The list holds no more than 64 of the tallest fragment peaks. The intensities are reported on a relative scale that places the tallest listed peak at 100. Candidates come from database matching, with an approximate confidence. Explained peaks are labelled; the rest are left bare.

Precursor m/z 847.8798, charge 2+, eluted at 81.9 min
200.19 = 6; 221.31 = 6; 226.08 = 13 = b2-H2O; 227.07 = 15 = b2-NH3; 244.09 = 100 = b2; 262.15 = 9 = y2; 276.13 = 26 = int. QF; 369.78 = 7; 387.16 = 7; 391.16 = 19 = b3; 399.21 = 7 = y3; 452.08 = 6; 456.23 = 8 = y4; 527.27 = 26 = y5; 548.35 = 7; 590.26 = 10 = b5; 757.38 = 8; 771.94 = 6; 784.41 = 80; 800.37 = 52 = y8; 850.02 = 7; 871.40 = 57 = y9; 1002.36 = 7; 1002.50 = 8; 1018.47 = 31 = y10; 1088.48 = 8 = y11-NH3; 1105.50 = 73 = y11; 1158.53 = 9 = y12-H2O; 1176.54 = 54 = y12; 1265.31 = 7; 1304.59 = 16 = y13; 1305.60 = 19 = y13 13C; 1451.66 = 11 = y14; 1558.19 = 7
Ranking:
- DQFQASFAGSEAGHSR	99%
Mods: none; Calculated mass: 1693.7445 Da; Share of listed intensity explained: 77%; Bonds covered: 11 of 15; Species: Chlorobaculum tepidum; Cleavage: one end was not made by the enzyme; Stretches of unproven order: D1-Q2, G9-E11, S15-R16

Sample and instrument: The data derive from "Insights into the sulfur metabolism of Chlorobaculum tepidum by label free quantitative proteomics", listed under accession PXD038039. Species sampled: Chlorobaculum tepidum TLS. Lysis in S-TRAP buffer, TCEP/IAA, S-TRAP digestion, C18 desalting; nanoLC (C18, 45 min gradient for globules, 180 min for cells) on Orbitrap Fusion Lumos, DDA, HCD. Conditions of this sample: material: whole cell lysate; time: 20 hours post incubation. Proteolytic enzyme: trypsin. Dissociation method: HCD.